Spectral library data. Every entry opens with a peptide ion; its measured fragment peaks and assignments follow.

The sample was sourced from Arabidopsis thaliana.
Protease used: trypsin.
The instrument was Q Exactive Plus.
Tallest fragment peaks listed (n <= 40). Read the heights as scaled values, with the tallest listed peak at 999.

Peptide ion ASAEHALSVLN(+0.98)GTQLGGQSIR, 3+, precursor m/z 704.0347
[
(145.0603 45)
(147.1125 53)
(159.0913 69)
(175.1192 116) "y1"
(201.1230 52) "internal-LS"
(230.1129 68) "b3"
(256.0925 93)
(273.1189 58) "internal-GQS"
(286.1398 49) "internal-LN(+0.98)G"
(369.1766 41)
(375.2360 87) "y3"
(384.1500 58)
(402.1609 38) "internal-N(+0.98)GTQ"
(473.2700 42)
(487.2488 59)
(496.2137 86) "b5"
(560.3186 123) "y5"
(561.3069 49)
(567.2533 149) "b6"
(600.3153 52) "y6-NH3"
(617.3368 999) "y6"
(634.2737 61)
(659.3451 46)
(680.3371 196) "b7"
(730.4208 465) "y7"
(749.3565 136) "b8-H2O"
(767.3708 153) "b8"
(841.4457 59) "y8-NH3"
(844.4253 57)
(848.4258 352) "b9-H2O"
(858.4816 193) "y8"
(866.4382 231) "b9"
(959.5217 46) "y9"
(979.5201 201) "b10"
(1016.5389 53) "y10"
(1113.5520 59)
(1114.5502 68) "y11-NH3"
(1131.5797 210) "y11"
(1135.5653 43)
(1151.5771 38) "b12"
]
Reliability: 0.98